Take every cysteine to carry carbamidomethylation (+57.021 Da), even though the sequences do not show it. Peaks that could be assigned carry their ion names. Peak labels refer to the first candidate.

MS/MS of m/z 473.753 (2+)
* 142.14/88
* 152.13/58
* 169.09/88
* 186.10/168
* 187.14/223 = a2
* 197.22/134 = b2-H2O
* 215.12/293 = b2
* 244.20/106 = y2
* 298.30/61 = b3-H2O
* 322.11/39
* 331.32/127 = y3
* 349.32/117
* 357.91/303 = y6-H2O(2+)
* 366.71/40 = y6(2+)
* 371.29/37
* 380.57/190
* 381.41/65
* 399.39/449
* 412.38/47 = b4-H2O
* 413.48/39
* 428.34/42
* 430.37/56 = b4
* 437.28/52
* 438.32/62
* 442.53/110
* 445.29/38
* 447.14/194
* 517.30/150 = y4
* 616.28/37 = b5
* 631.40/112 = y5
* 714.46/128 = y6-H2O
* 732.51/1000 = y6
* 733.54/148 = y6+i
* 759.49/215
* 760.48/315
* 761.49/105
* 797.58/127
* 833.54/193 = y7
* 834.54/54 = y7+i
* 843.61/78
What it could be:
  ITTNWSPK [confident]
Modified residues: none; Theoretical neutral mass: 945.4920 Da; Explained intensity: 55%; Bonds covered: 6 of 7; Protein match: ADP-ribosylation factor GTPase-activating protein effector protein 1 (AGE1, Q04412); Position in protein: 380-387; Taxon: Saccharomyces cerevisiae; Precursor neutral mass: 945.491 Da; Residues whose order the peaks leave open: P7-K8

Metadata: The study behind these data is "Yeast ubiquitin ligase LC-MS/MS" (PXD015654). The specimen is from Saccharomyces cerevisiae. Sample details: material: cells; medium: synthetic complete medium (SILAC light/heavy); time: early logarithmic phase. Proteins were digested with trypsin. Acquired on LTQ Orbitrap Velos with CID. The fragment scans are low resolution (about ±0.5 m/z).